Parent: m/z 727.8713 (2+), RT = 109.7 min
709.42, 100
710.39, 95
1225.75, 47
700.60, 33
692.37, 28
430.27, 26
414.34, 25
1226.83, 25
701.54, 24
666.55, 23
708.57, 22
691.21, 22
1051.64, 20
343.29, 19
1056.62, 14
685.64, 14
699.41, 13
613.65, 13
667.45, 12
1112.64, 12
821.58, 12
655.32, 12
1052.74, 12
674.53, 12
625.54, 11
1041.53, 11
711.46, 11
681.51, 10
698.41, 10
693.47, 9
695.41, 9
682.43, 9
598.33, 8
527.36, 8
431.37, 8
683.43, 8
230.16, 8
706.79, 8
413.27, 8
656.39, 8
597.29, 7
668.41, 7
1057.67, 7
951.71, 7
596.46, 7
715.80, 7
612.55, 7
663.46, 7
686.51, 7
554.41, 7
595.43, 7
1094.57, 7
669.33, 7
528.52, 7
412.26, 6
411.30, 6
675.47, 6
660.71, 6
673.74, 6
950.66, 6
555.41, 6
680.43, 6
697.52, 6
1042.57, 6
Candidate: TQC[+71.0371]TEFFLAPVK
Estimated confidence: 90%
Modified residues: propionamide on C3
Formula: C67H103N15O19S
Precursor mass error: +0.4 ppm
Matched intensity: 27%
Bonds covered: 8 of 11
Protein: Synaptopodin-2 (SYNPO2, Q9UMS6)
Position in protein: 126-137
Organism: Homo sapiens
Measured neutral mass: 1453.728 Da
Order not shown by the fragments: T1-Q2, P10-K12
Assigned peaks: y10 = 1225.75; y4 = 414.34; y10 M+1 = 1226.83; y9 = 1051.64; y3 = 343.29; y10(2+) = 613.65; b9 = 1112.64; y7 = 821.58; y9 M+1 = 1052.74; y6 = 674.53; b8 = 1041.53; y5 = 527.36; b2 = 230.16; b9-18 = 1094.57; y7(2+) = 411.30; y6 M+1 = 675.47; y8 = 950.66; b8 M+1 = 1042.57

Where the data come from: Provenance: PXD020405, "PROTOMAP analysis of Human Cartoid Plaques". Taxon: Homo sapiens. Enzyme used for proteolysis: trypsin. Fragmentation mode: CID. Fragment tolerance: 0.5 m/z.